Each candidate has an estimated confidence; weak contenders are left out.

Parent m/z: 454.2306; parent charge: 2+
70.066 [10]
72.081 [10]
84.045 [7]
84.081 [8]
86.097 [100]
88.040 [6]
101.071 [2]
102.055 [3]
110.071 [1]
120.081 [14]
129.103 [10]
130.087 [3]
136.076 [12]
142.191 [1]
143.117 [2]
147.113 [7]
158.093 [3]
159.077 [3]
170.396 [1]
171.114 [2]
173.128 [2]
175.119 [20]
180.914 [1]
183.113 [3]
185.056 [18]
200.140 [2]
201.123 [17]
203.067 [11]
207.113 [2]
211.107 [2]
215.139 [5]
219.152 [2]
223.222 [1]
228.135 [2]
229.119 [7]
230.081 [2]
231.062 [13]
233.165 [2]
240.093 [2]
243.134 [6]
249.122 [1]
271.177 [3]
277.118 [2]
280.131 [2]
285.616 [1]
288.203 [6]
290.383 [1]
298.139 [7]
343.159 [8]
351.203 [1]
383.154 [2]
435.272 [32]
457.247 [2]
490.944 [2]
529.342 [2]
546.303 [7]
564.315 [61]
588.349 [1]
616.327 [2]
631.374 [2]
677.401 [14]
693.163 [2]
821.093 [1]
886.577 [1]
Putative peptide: DDIEFLR
Conf.: 99%
Lower-ranked matches: -
PTMs: none; Calculated monoisotopic mass: 906.4447 Da; Backbone bonds with an ion: 5 of 6; Observed mass: 906.447 Da; Residues whose order the peaks leave open: none
Annotated peaks:
  84.045 E-18 immonium
  86.097 L/I immonium
  88.040 a1
  102.055 E immonium
  120.081 F immonium
  158.093 y1-17
  175.119 y1
  201.123 internal DI-28
  203.067 a2
  215.139 internal IE-28
  229.119 internal DI
  231.062 b2
  243.134 internal IE
  249.122 internal EF-28
  271.177 y2-17
  277.118 internal EF
  288.203 y2
  435.272 y3
  546.303 y4-18
  564.315 y4
  677.401 y5

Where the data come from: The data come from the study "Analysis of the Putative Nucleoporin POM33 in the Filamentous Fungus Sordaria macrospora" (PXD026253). This sample is of Sordaria macrospora origin. Recorded for this sample: material: mycelium; medium: biomalt maize medium (BMM), liquid; time: 3 days growth; extract: anti-TagRFP-T pulldown, in-gel tryptic digest. Enzyme: trypsin. Source instrument: Q Exactive HF. Peaks come from MaxQuant's processed lists, in which most multiply charged fragments are given as 1+.